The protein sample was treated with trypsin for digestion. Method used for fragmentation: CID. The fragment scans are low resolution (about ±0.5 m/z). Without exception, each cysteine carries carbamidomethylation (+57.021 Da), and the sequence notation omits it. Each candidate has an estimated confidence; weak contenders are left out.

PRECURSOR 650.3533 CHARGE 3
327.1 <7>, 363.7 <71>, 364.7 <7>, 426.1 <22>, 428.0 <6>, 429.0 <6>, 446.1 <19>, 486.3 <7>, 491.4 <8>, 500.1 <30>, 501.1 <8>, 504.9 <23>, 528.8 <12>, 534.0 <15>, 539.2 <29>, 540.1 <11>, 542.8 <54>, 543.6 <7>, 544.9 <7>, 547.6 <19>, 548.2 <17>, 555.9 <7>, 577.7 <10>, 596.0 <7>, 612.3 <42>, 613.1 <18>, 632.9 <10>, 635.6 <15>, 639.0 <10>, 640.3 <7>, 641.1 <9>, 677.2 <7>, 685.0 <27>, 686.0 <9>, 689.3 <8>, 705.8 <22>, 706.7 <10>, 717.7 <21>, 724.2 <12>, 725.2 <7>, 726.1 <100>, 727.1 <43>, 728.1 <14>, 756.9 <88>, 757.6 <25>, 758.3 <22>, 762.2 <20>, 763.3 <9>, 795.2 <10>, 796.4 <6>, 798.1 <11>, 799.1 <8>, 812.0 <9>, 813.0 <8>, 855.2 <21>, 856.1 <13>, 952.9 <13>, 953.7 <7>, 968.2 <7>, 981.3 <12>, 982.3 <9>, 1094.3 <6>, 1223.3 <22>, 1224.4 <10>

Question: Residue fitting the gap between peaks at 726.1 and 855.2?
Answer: Delta = 129.1; match: glutamate (E) (residue mass 129.0).

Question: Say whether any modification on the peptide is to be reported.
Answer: No, there is none to report.

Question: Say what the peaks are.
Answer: b3 = 327.1, y6^2 = 363.7, b4 = 426.1, y7^2 = 428.0, b10^2 = 491.4, y4 = 500.1, y4 13C = 501.1, b5 = 539.2, b5 13C = 540.1, b11^2 = 547.6, y9^2 = 577.7, b12^2 = 612.3, y12^2 = 677.2, y13^2 = 705.8, b8 = 724.2, y6 = 726.1, y6 13C = 727.1, y14^2 = 762.2, b9 = 795.2, b9 13C = 796.4, y15^2 = 812.0, y7 = 855.2, y7 13C = 856.1, y8 = 968.2, b10 = 981.3, b10 13C = 982.3

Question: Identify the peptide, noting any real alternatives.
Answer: LNVVLGGAAWLEPEPIDR
Posterior probability: 99%
Next best: none found

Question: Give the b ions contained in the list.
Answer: b3, b4, b5, b8, b9, b10, b11 and b12.